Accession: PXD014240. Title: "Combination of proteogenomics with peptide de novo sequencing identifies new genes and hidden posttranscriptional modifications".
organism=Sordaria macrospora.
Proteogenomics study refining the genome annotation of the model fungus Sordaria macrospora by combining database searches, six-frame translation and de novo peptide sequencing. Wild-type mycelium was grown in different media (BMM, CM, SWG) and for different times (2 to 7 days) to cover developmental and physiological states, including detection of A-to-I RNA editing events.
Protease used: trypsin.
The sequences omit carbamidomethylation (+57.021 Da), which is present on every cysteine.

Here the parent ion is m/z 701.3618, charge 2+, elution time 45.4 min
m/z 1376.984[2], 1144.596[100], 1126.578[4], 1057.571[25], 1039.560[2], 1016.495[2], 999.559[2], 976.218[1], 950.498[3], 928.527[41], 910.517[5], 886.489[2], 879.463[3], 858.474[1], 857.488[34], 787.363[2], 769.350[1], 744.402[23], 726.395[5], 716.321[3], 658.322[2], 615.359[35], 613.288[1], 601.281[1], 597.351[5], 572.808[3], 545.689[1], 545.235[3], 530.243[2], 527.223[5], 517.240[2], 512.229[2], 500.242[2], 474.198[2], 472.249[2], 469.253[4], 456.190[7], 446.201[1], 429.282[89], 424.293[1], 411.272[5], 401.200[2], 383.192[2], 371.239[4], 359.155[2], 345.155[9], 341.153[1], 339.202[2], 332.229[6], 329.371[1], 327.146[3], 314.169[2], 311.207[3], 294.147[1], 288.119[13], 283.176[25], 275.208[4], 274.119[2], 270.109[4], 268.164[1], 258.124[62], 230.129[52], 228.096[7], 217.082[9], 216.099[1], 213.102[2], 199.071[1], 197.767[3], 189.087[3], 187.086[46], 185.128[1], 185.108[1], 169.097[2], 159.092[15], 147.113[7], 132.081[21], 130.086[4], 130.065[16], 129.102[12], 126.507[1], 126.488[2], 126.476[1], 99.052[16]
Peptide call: AWSEALEWPGKK (prob. 0.99)
Modifications: none | Elemental formula: C66H96N16O18 | Explained intensity: 79% | Cleavages seen: 10 of 11 | Measured neutral mass: 1400.709 Da | Residues the ladder does not order: A1-W2
Fragment ions:
129.102  y1-H2O
130.086  y1-NH3
147.113  y1
159.092  W immonium
185.128  int AL
189.087  int SE-CO
199.071  int SE-H2O
217.082  int SE
230.129  a2
258.124  b2
270.109  int SEA-H2O
274.119  int WS
275.208  y2
283.176  int PGK
288.119  int SEA
314.169  int EAL
327.146  b3-H2O
332.229  y3
345.155  b3
401.200  int SEAL
411.272  y4-H2O
429.282  y4
446.201  a4
456.190  b4-H2O
469.253  int WPGK
474.198  b4
517.240  a5
527.223  b5-H2O
545.235  b5
572.808  y10(2+)
615.359  y5
658.322  b6
726.395  y6-H2O
744.402  y6
769.350  b7-H2O
787.363  b7
857.488  y7
910.517  y8-H2O
928.527  y8
1039.560  y9-H2O
1057.571  y9
1126.578  y10-H2O
1144.596  y10
Likely interfering peptide: IGPALATGNTIVM[Oxidation]K [z=2] - b3 268.164, y2 294.147, b4 339.202, y8 879.463, y9 950.498